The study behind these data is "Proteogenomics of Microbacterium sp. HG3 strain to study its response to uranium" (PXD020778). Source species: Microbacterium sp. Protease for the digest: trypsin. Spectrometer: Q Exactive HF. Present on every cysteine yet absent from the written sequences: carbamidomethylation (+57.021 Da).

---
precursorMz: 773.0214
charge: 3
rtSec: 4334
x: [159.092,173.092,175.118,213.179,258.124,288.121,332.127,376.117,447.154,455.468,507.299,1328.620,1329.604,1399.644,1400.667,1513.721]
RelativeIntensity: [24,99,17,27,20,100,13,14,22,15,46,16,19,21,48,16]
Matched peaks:
imm(W)	159.092
b2	173.092
AW internal	258.124
b3	288.121
MEA internal	332.127
DME internal	376.117
ADME internal	447.154
y4	507.299
y11	1328.620
y12	1399.644
Candidates: {"TADMEAWLADSDYNQVTMKK": "fairly confident, 90%"}
Error: +0.9 ppm; Share of listed intensity explained: 72%; Backbone bonds with an ion: 5 of 19; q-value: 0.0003; Order not shown by the fragments: T1-A2, M4-L8, D10-V16, T17-K20